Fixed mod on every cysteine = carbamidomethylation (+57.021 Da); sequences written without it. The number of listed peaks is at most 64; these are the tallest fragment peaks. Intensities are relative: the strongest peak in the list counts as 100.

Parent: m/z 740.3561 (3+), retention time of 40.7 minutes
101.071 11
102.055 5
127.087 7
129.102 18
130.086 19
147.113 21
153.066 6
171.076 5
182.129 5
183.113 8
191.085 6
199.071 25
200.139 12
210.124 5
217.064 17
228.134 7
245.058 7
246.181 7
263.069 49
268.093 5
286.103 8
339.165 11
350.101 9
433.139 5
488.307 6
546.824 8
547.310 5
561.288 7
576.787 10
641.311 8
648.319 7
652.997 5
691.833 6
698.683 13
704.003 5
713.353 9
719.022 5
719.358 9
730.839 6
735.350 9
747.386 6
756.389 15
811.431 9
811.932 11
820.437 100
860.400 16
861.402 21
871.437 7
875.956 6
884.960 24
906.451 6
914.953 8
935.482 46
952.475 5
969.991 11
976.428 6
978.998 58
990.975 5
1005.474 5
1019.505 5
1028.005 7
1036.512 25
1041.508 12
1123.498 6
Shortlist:
1. M(+15.99)DSTEPAYSEK(+42.05)RYDEIVK (85%)
Modifications: oxidation on M1 and trimethylation on K11 | Formula: C96H151N23O35S | Precursor error: +0.0 ppm | Intensity explained: 61% | Backbone bonds with an ion: 9 of 17 | Source protein: Elongation factor 1-alpha 2 (EEF1A2, Q05639) | Organism: Homo sapiens | Order not shown by the fragments: P6-E10, K11-D14, E15-I16
Ions assigned:
101.071 11 unknown
102.055 5 E immonium
127.087 7 unknown
129.102 18 y(1)-H2O
130.086 19 y(1)-NH3
147.113 21 y(1)
153.066 6 unknown
171.076 5 unknown
182.129 5 unknown
183.113 8 unknown
191.085 6 unknown
199.071 25 b(2)-CH4SO
200.139 12 unknown
210.124 5 unknown
217.064 17 unknown
228.134 7 unknown
245.058 7 b(2)-H2O
246.181 7 y(2)
263.069 49 b(2)
268.093 5 unknown
286.103 8 b(3)-CH4SO
339.165 11 unknown
350.101 9 b(3)
433.139 5 b(4)-H2O
488.307 6 y(4)
546.824 8 y(8)++
547.310 5 unknown
561.288 7 unknown
576.787 10 unknown
641.311 8 unknown
648.319 7 unknown
652.997 5 y(16)+++
691.833 6 unknown
698.683 13 unknown
704.003 5 unknown
713.353 9 unknown
719.022 5 parent-CH4SO+++
719.358 9 parent-CH4SO+++ isotope
730.839 6 unknown
735.350 9 unknown
747.386 6 unknown
756.389 15 unknown
811.431 9 y(13)-H2O++
811.932 11 y(13)-NH3++
820.437 100 y(13)++
860.400 16 unknown
861.402 21 unknown
871.437 7 unknown
875.956 6 y(14)-H2O++
884.960 24 y(14)++
906.451 6 unknown
914.953 8 unknown
935.482 46 y(15)++
952.475 5 unknown
969.991 11 y(16)-H2O++
976.428 6 unknown
978.998 58 y(16)++
990.975 5 unknown
1005.474 5 unknown
1019.505 5 unknown
1028.005 7 y(17)-NH3++
1036.512 25 y(17)++
1041.508 12 unknown
1123.498 6 unknown

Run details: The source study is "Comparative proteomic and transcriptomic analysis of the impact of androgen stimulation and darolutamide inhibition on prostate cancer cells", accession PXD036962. Taxon: Homo sapiens. The sample: strain: VCaP; material: prostate cancer cell line. The proteins underwent trypsin digestion. Mass spectrometer: Q Exactive Plus. Fragmentation method: HCD.